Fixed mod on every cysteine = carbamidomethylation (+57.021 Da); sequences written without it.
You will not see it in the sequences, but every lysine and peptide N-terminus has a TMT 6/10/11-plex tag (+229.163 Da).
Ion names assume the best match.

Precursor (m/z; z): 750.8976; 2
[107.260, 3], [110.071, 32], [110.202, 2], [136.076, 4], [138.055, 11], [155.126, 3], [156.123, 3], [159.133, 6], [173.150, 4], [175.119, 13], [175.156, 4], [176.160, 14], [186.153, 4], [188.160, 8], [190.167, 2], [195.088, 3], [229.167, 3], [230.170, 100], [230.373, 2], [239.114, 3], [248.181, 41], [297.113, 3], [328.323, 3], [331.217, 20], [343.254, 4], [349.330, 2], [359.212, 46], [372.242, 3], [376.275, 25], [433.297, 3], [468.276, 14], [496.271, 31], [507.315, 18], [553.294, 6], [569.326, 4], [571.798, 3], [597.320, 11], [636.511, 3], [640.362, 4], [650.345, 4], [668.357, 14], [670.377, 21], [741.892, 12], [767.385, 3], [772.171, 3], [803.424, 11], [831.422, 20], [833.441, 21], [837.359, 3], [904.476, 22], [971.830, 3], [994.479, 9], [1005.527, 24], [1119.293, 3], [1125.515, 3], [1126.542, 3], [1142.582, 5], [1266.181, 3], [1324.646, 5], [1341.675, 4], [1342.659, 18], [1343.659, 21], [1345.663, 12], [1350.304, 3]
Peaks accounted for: {"y_1 +K": 376.28, "y_2 +M": 507.32, "y_3 +Y": 670.38, "y_4 +Y": 833.44, "y_5 +A": 904.48, "y_6 +T": 1005.53, "y_7 +H": 1142.58, "y_7^2+": 571.80, "b_1 +E": 359.21, "b_2 +H": 496.27, "b_3 +T": 597.32, "b_4 +A": 668.36, "b_5 +Y": 831.42, "b_6 +Y": 994.48, "b_7 +M": 1125.52, "b_4-H2O": 650.35, "a_1": 331.22, "a_2": 468.28, "a_3": 569.33, "a_4": 640.36, "a_5": 803.42, "p-H2O^2+": 741.89, "HT internal": 239.11, "imm. H": 110.07, "imm. Y": 136.08, "whole tag": 230.17}
Hits:
1) EHTAYYMK	firm
Modified residues: only the fixed ones | Molecular formula: C63[13C]8H107N13[15N]2O18S | Bond coverage: 7 of 7 | Protein match: Ubiquinol-cytochrome c reductase core protein 1 (UQCRC1, A0A669EU71) | Location: 150-157 | Precursor neutral mass: 1499.781 Da | Stretches of unproven order: none

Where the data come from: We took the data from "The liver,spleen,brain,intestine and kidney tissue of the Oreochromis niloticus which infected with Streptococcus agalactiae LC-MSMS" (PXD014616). Sample from Oreochromis niloticus niloticus. Conditions of this sample: fraction: 10. The digest was prepared with trypsin. The fragmentation method was HCD, and the measurements were made on Q Exactive.